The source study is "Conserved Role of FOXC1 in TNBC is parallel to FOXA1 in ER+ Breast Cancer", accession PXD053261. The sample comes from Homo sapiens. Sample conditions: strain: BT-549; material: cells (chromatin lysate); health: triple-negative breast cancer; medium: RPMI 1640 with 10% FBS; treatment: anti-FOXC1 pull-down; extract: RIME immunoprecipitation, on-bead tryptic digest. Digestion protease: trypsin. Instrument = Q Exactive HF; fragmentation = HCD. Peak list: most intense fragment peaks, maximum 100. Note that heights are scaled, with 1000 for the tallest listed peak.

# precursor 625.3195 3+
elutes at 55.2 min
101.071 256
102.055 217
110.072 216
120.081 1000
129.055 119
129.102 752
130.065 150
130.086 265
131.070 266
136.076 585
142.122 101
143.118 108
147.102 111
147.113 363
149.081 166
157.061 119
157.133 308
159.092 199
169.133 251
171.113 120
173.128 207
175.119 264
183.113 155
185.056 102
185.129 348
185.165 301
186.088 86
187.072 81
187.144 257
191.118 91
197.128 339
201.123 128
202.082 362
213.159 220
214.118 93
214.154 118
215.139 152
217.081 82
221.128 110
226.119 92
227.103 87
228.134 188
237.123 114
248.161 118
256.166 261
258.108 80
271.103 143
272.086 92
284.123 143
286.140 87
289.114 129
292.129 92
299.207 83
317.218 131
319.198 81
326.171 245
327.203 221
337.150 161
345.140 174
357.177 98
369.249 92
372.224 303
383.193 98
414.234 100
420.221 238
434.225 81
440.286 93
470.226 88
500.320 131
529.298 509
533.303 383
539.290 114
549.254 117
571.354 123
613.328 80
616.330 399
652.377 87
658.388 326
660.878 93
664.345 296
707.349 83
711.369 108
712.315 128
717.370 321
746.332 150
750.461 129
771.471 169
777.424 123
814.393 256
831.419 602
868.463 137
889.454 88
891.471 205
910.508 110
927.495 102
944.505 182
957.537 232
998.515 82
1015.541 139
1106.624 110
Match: SNSLSEQLAINTSPDAVK, 0.99
Mods: none; Molecular formula: C78H132N22O31; Explained intensity: 30%; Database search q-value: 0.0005; From protein: FK506-binding protein 15 (FKBP15, Q5T1M5); Taxon: Homo sapiens; Precursor neutral mass: 1872.937 Da
Peak assignments: imm. Q 101.071 | imm. E 102.055 | y1-H2O 129.102 | y1-NH3 130.086 | y1 147.113 | b2-NH3 185.056 | b2 202.082 | b3-H2O 271.103 | b3-NH3 272.086 | internal-PDA 284.123 | internal-TSP 286.140 | b3 289.114 | y3-H2O 299.207 | y3 317.218 | internal-SEQ 345.140 | internal-PDAV 383.193 | y4-H2O 414.234 | y5 529.298 | y6 616.330 | b7 746.332 | y8-NH3 814.393 | y8 831.419 | y9 944.505 | y10-NH3 998.515 | y10 1015.541